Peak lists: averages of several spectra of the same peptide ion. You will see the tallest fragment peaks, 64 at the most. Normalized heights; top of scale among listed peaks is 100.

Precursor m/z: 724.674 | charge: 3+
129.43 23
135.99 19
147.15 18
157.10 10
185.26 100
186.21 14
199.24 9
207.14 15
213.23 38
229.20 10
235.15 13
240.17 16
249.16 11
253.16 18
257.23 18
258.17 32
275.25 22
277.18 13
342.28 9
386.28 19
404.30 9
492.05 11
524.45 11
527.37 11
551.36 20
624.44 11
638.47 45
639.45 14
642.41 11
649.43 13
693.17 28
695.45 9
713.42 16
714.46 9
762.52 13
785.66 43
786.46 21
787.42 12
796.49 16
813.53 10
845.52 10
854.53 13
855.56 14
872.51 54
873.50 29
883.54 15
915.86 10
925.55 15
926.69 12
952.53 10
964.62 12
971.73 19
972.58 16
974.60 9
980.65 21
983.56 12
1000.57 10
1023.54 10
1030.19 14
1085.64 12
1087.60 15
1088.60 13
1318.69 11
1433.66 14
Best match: IVEFLHDAC(cam)SQSFSFEQK (very high)
Modifications: carbamidomethylation on C9; Molecular formula: C97H142N24O31S; Monoisotopic mass: 2170.9994 Da; Explained intensity: 58%; Backbone bonds with an ion: 15 of 17; Order not fixed by the main ion series: F4-L5, S12-F13
Assigned peaks:
- 147.15: y1
- 185.26: a2
- 213.23: b2
- 257.23: y2-H2O
- 258.17: y2-NH3
- 275.25: y2
- 342.28: b3
- 386.28: y3-H2O
- 404.30: y3
- 524.45: y13^3
- 551.36: y4
- 624.44: y10^2
- 638.47: y5
- 639.45: y5+i
- 785.66: y13^2 or y6
- 854.53: b7
- 872.51: y7
- 873.50: y7+i
- 915.86: y15^2
- 925.55: b8
- 980.65: y16^2
- 983.56: y8-NH3
- 1000.57: y8
- 1030.19: y17^2
- 1085.64: b9
- 1087.60: y9
- 1088.60: y9+i
- 1318.69: y11
- 1433.66: y12

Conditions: Taxonomy: Zea mays. Fragmentation method: HCD. Fragments were measured at unit resolution, so match them within 0.5 m/z.